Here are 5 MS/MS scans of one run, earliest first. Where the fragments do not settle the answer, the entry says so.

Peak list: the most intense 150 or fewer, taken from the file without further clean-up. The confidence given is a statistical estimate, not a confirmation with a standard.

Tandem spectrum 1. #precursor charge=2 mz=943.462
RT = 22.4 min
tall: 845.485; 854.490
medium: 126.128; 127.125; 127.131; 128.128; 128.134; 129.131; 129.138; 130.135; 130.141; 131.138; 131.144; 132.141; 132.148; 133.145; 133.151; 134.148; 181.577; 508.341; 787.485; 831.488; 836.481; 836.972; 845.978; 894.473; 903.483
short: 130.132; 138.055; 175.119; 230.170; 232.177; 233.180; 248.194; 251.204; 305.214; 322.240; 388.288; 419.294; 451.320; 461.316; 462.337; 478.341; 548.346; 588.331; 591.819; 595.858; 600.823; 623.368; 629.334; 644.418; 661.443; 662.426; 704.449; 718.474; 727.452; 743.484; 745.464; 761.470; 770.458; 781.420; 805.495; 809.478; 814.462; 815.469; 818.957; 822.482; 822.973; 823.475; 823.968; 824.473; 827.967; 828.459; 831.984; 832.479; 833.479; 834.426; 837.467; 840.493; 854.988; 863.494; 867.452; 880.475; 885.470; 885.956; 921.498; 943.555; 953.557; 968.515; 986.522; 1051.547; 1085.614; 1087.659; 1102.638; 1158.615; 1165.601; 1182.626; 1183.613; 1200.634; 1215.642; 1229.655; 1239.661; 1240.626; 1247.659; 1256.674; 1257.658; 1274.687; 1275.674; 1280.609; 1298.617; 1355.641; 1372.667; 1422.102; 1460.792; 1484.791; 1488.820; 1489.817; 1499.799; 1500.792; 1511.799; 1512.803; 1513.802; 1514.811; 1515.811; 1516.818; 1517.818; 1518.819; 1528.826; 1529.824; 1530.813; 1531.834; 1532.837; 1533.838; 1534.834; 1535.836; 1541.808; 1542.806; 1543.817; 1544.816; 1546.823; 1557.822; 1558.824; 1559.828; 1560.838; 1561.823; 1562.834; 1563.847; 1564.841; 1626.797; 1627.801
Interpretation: (tmtpro)-RSRT(ph)PS(ph)NDGK(tmtpro) 99%
Chemical formula: C59[13C]14H128N20[15N]4O29P2
Species: Mus musculus
Order not fixed by the main ion series: P5-N7
Identified fragments: {"894.473": "prec-H3PO4^2", "132.141": "tag reporter", "133.145": "tag reporter", "131.138": "tag reporter", "129.131": "tag reporter", "134.148": "tag reporter", "787.485": "b4-H3PO4", "508.341": "y2", "131.144": "tag reporter", "130.135": "tag reporter", "128.128": "tag reporter", "132.148": "tag reporter", "133.151": "tag reporter", "126.128": "tag reporter", "129.138": "tag reporter", "127.125": "tag reporter", "127.131": "tag reporter", "130.141": "tag reporter", "903.483": "y6-H3PO4", "128.134": "tag reporter", "305.214": "intact tag", "885.470": "b4", "461.316": "b1", "451.320": "y1", "704.449": "b3", "1280.609": "b8-H3PO4", "623.368": "y3", "548.346": "b2", "130.132": "tag reporter", "867.452": "b4-H2O"}

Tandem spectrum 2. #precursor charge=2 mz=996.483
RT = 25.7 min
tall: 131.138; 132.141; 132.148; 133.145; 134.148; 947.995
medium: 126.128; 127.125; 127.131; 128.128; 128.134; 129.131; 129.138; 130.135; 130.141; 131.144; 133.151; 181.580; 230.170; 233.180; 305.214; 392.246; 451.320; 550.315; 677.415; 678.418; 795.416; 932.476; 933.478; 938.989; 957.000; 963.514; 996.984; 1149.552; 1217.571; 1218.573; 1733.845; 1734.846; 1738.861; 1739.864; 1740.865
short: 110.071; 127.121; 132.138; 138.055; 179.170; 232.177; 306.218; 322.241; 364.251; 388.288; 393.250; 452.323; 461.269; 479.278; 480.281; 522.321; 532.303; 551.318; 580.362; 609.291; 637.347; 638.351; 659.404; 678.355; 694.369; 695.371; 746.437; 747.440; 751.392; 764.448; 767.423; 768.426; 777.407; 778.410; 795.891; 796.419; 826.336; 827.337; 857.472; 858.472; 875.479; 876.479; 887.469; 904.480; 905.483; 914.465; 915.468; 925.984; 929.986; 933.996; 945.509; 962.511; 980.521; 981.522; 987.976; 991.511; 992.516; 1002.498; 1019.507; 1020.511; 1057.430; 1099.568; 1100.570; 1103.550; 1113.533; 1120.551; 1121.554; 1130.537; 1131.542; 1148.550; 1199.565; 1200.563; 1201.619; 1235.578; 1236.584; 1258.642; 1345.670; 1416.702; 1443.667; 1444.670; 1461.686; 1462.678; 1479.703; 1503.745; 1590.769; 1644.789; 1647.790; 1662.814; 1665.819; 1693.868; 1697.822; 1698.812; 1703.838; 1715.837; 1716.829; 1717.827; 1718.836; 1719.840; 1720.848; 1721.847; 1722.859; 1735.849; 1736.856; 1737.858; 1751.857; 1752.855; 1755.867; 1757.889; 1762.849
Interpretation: (tmtpro)-SSASGTHSES(ph)PEK(tmtpro) 99%
Chemical formula: C67[13C]14H133N18[15N]4O33P
Species: Mus musculus
Order not fixed by the main ion series: none
Identified fragments: {"133.145": "tag reporter", "134.148": "tag reporter", "131.138": "tag reporter", "132.141": "tag reporter", "132.148": "tag reporter", "133.151": "tag reporter", "131.144": "tag reporter", "129.131": "tag reporter", "677.415": "y3", "128.134": "tag reporter", "130.141": "tag reporter", "127.125": "tag reporter", "128.128": "tag reporter", "130.135": "tag reporter", "126.128": "tag reporter", "127.131": "tag reporter", "451.320": "y1", "129.138": "tag reporter", "678.418": "y3 iso1", "305.214": "intact tag", "1217.571": "b10-H3PO4", "932.476": "b7", "933.478": "b7 iso1", "795.416": "b6", "392.246": "b1", "550.315": "b3", "963.514": "y6-H3PO4 iso1", "637.347": "b4", "962.511": "y6-H3PO4", "479.278": "b2", "746.437": "y4-H3PO4", "796.419": "b6 iso1", "694.369": "b5", "1019.507": "b8", "875.479": "y5-H3PO4", "452.323": "y1 iso1", "1100.570": "y7-H3PO4 iso1", "747.440": "y4-H3PO4 iso1", "876.479": "y5-H3PO4 iso1", "904.480": "a7", "551.318": "b3 iso1", "110.071": "Imm-H", "1099.568": "y7-H3PO4", "638.351": "b4 iso1", "777.407": "b6-H2O", "1148.550": "b9", "364.251": "a1", "767.423": "a6", "580.362": "y2", "1130.537": "b9-H2O", "695.371": "b5 iso1", "987.976": "prec-NH3^2", "991.511": "a8", "914.465": "b7-H2O", "1131.542": "b9-H2O iso1", "915.468": "b7-H2O iso1", "1443.667": "b12-H3PO4", "522.321": "a3", "778.410": "b6-H2O iso1", "768.426": "a6 iso1", "461.269": "b2-H2O", "306.218": "intact tag iso1", "127.121": "tag reporter", "659.404": "y3-H2O", "1120.551": "a9", "480.281": "b2 iso1", "609.291": "b10-H3PO4^2", "132.138": "tag reporter", "532.303": "b3-H2O", "393.250": "b1 iso1"}

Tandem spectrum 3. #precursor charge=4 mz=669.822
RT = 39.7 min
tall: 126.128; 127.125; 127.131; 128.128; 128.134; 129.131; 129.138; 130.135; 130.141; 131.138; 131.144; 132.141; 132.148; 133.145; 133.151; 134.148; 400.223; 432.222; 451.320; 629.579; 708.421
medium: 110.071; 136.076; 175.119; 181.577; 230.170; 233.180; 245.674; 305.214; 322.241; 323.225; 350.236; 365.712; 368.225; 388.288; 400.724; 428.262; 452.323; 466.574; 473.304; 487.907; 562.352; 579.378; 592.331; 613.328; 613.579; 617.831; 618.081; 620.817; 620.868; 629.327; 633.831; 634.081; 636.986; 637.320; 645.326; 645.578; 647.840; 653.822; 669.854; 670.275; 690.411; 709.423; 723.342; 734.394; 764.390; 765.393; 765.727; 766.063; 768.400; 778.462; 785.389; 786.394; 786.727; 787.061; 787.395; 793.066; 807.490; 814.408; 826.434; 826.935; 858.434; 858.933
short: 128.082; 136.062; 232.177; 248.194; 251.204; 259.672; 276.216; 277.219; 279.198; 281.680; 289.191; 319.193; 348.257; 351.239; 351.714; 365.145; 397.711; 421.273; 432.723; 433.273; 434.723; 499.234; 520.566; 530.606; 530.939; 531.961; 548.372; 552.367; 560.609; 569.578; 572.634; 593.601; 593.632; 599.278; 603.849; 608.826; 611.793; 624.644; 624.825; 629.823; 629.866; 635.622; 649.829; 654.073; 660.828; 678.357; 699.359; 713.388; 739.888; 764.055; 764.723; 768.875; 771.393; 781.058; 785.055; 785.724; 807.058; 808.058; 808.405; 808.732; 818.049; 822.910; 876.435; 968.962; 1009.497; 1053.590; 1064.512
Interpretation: (tmtpro)-GRM(ox)ES(ph)PERTDM(ox)YVEQK(tmtpro) 99%
Chemical formula: C96[13C]14H181N26[15N]4O40PS2
Species: Mus musculus
Order not fixed by the main ion series: G1-R2, M3-E4, P6-D10
Identified fragments: {"133.145": "tag reporter", "451.320": "y1", "131.144": "tag reporter", "131.138": "tag reporter", "129.131": "tag reporter", "132.141": "tag reporter", "134.148": "tag reporter", "130.141": "tag reporter", "128.134": "tag reporter", "132.148": "tag reporter", "129.138": "tag reporter", "127.131": "tag reporter", "130.135": "tag reporter", "133.151": "tag reporter", "128.128": "tag reporter", "127.125": "tag reporter", "126.128": "tag reporter", "708.421": "y3", "432.222": "b5-H3PO4^2", "305.214": "intact tag", "579.378": "y2", "826.434": "y11-CH4SO^2", "858.434": "y11^2", "136.076": "Imm-Y", "645.578": "prec-H3PO4^4 iso1", "562.352": "y2-NH3", "653.822": "prec-CH4SO^4", "826.935": "y11-CH4SO^2 iso1", "690.411": "y3-H2O", "452.323": "y1 iso1", "807.490": "y4", "645.326": "prec-H3PO4^4", "858.933": "y11^2 iso1", "709.423": "y3 iso1", "599.278": "internal PERTD", "1053.590": "y6-CH4SO", "259.672": "b2^2", "432.723": "b5-H3PO4^2 iso1", "654.073": "prec-CH4SO^4 iso1", "520.566": "b10^3", "569.578": "b11^3", "281.680": "y2-NH3^2", "397.711": "b4^2"}

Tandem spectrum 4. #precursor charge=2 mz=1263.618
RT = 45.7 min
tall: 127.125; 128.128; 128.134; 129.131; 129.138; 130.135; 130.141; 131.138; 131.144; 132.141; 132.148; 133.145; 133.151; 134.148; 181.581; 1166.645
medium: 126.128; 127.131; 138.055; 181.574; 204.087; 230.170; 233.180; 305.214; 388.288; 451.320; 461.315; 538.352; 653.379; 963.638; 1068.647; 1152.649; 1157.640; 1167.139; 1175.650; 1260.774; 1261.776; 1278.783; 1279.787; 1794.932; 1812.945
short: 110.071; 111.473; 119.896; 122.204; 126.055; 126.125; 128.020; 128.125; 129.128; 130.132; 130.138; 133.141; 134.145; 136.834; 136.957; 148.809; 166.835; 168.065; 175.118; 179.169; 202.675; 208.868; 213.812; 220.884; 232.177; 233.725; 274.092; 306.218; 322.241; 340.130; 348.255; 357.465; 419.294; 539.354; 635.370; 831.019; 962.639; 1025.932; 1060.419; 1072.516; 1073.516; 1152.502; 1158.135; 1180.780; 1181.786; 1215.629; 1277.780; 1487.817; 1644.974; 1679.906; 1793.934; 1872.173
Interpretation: (tmtpro)-RK(tmtpro)SLSDS(ph)ES(ph)DDSK(tmtpro) 25% / (tmtpro)-RK(tmtpro)S(ph)LSDS(ph)ESDDSK(tmtpro) 20% / (tmtpro)-RK(tmtpro)S(ph)LSDSES(ph)DDSK(tmtpro) 15% / (tmtpro)-RK(tmtpro)SLS(ph)DS(ph)ESDDSK(tmtpro) 10% / none of these 30%
The doubt is over which residue is modified.
Identified fragments for the leading candidate: {"133.145": "tag reporter", "131.138": "tag reporter", "134.148": "tag reporter", "132.141": "tag reporter", "129.131": "tag reporter", "133.151": "tag reporter", "128.128": "tag reporter", "130.141": "tag reporter", "130.135": "tag reporter", "131.144": "tag reporter", "129.138": "tag reporter", "127.125": "tag reporter", "132.148": "tag reporter", "128.134": "tag reporter", "127.131": "tag reporter", "126.128": "tag reporter", "305.214": "intact tag", "451.320": "y1", "538.352": "y2", "461.315": "b1", "653.379": "y3", "1277.780": "b6-H2O", "539.354": "y2 iso1", "962.639": "b3-H2O", "133.141": "tag reporter", "635.370": "y3-H2O", "128.125": "tag reporter", "126.125": "tag reporter", "134.145": "tag reporter", "130.132": "tag reporter", "306.218": "intact tag iso1", "129.128": "tag reporter", "130.138": "tag reporter"}

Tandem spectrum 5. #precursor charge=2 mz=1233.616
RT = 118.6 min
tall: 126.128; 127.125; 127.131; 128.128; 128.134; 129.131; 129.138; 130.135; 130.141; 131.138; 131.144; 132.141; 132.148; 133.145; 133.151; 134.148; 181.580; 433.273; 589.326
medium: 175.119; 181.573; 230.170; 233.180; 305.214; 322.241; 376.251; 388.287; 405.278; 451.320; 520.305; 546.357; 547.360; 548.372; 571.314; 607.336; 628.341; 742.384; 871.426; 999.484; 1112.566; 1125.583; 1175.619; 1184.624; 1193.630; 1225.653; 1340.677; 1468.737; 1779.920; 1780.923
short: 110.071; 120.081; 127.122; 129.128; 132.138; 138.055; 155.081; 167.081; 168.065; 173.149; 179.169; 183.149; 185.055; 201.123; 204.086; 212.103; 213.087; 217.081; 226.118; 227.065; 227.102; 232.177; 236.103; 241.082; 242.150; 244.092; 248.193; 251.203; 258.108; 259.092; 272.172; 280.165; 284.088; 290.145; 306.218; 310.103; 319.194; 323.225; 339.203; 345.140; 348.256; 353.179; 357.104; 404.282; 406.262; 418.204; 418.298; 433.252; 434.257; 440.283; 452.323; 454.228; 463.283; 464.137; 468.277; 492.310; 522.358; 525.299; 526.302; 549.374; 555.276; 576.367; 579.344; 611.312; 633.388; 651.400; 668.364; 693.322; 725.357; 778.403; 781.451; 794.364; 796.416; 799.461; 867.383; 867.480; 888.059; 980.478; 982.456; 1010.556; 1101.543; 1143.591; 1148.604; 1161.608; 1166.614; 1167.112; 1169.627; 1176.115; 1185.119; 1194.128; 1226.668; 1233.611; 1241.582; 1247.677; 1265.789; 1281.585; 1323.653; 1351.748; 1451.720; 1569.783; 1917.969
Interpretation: (tmtpro)-QSS(ph)PLTQDIIQENPLQDR 99%
Chemical formula: C95[13C]7H170N27[15N]2O39P
Species: Mus musculus
Order not fixed by the main ion series: P4-L5, P14-L15
Identified fragments: {"133.145": "tag reporter", "132.141": "tag reporter", "131.138": "tag reporter", "131.144": "tag reporter", "132.148": "tag reporter", "129.131": "tag reporter", "128.134": "tag reporter", "133.151": "tag reporter", "134.148": "tag reporter", "130.141": "tag reporter", "126.128": "tag reporter", "128.128": "tag reporter", "127.131": "tag reporter", "130.135": "tag reporter", "129.138": "tag reporter", "127.125": "tag reporter", "589.326": "b3-H3PO4", "433.273": "b1", "305.214": "intact tag", "1225.653": "y10", "175.119": "y1", "1779.920": "y15", "742.384": "y6", "628.341": "y5", "1112.566": "y9", "999.484": "y8", "1340.677": "y11", "1184.624": "prec-H3PO4^2", "405.278": "a1", "520.305": "b2", "1780.923": "y15 iso1", "1468.737": "y12", "871.426": "y7", "1569.783": "y13", "418.204": "y3", "725.357": "y6-NH3", "454.228": "internal ENPL", "555.276": "internal PLTQD", "611.312": "y5-NH3", "290.145": "y2", "129.128": "tag reporter", "492.310": "a2", "339.203": "internal PLQ", "345.140": "internal TQD", "132.138": "tag reporter", "980.478": "b6-H2O", "1233.611": "prec^2", "982.456": "y8-NH3", "1241.582": "b8", "127.122": "tag reporter", "306.218": "intact tag iso1", "1451.720": "y12-NH3", "799.461": "b5-H3PO4", "1143.591": "b8-H3PO4", "1185.119": "prec-H3PO4^2 iso1", "1323.653": "y11-NH3", "668.364": "internal PLTQDI"}

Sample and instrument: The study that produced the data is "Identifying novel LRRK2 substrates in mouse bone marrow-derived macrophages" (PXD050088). Sample source (organism): Mus musculus. The sample: material: bone marrow-derived macrophages. The proteins had been digested by trypsin. Which instrument and fragmentation? Orbitrap Eclipse and HCD.